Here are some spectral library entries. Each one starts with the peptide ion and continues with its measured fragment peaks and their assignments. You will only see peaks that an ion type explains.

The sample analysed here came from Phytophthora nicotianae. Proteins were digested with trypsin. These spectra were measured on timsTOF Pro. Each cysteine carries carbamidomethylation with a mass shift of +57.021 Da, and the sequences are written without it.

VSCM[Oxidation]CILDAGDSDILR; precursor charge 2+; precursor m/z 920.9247
(603.352;0.019) (y5)
(654.211;0.015) (b5)
(718.377;0.020) (y6)
(747.852;0.012) (y13++)
(767.291;0.062) (b6)
(846.430;0.076) (y8)
(880.372;0.039) (b7)
(961.459;0.098) (y9)
(1066.441;0.027) (b9)
(1074.540;0.090) (y10)
(1187.618;0.018) (y11)
(1347.656;0.016) (y12)
(1654.714;0.102) (y14)
(1840.830;1.000) (p)
Conf.: high

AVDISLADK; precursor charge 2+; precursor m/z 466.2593
(286.142;0.024) (b3)
(333.181;0.034) (y3)
(387.191;0.014) (SLAD internal)
(446.269;0.042) (y4)
(457.753;0.017) (p-NH3++)
(533.296;0.193) (y5)
(646.377;0.156) (y6)
(743.397;0.026) (y7-H2O)
(761.406;1.000) (y7)
(860.486;0.093) (y8)
Conf.: high

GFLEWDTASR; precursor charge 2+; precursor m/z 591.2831
(262.149;0.017) (y2)
(318.184;0.081) (b3)
(333.188;0.021) (y3)
(419.231;0.043) (a4)
(434.244;0.150) (y4)
(447.220;0.142) (b4)
(531.260;0.023) (y5-H2O)
(549.265;0.323) (y5)
(582.282;0.106) (p-H2O++)
(735.347;1.000) (y6)
(831.353;0.027) (b7-H2O)
(846.386;0.091) (y7-H2O)
(864.389;0.821) (y7)
(959.462;0.017) (y8-H2O)
(977.472;0.540) (y8)
Conf.: high